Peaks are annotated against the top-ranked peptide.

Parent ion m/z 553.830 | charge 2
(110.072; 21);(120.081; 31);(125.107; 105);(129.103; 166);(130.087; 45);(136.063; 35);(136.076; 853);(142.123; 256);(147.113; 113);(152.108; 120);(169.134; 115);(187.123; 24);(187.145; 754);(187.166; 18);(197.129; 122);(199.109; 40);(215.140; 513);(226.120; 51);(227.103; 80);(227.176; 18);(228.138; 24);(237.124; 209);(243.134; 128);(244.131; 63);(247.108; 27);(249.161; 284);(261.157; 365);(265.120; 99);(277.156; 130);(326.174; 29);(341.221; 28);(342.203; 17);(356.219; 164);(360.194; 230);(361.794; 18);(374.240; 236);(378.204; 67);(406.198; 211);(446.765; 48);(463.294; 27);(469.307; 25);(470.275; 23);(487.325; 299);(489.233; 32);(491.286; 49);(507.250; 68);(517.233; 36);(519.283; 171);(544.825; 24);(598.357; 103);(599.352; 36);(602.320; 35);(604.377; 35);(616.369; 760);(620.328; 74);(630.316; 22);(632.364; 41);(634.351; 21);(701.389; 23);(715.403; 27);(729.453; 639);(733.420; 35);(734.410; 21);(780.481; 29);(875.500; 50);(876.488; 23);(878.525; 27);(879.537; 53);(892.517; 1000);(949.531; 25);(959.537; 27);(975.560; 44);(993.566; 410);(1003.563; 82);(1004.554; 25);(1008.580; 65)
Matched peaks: y1 = 147.113, y2 = 261.157, y3 = 374.240, y4 = 487.325, y5 = 616.369, y6 = 729.453, y7 = 892.517, y7++ = 446.765, y8 = 993.566, b2 = 215.140, b3 = 378.204, b4 = 491.286, b5 = 620.328, b6 = 733.420, y1-H2O = 129.103, y1-NH3 = 130.087, y2-NH3 = 244.131, y5-H2O = 598.357, y7-NH3 = 875.500, y8-H2O = 975.560, b2-H2O = 197.129, b3-H2O = 360.194, b5-H2O = 602.320, b6-H2O = 715.403, a2 = 187.145, a4 = 463.294, prec-H2O++ = 544.825, int. LL = 227.176, int. TY-CO = 237.124, int. IE = 243.134, int. TY-H2O = 247.108, int. YI-CO = 249.161, int. TY = 265.120, int. YI = 277.156, int. LLN = 341.221, int. IEL = 356.219, int. YIE = 406.198, int. IELL = 469.307, int. TYIE = 507.250, int. YIEL = 519.283, immonium Y = 136.076
ID: LTYIELLNK
Probability: 99%
Monoisotopic mass: 1105.6383 Da
Explained intensity: 84%
Cleavages seen: 8 of 8
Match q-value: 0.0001
Protein: Uridylate kinase (pyrH, A0A1M6B361)
Location: 185-193
Observed mass: 1105.645 Da

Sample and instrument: Species of origin: Desulfofundulus sp. TPOSR. The study asks which enzymes a newly isolated thermophilic sulfate reducer uses to oxidise methanol, since its methyl transferase operon is incomplete. Cells were grown with sulfate and methanol, ethanol or lactate as electron donor, in medium with or without cobalt and vitamin B12, and whole-cell proteomes were compared by label-free quantification. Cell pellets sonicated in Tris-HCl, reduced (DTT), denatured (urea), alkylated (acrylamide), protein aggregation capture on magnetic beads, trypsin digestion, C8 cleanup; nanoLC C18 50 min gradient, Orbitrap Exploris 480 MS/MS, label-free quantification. Conditions of this sample: strain: TPOSR (DSM 110707); genome: GCF_011393055.1; material: cells; treatment: lactate (20 mM) as electron donor; time: mid-exponential phase. The proteins had been digested by trypsin. The instrument was Orbitrap Exploris 480, and the fragmentation method was HCD.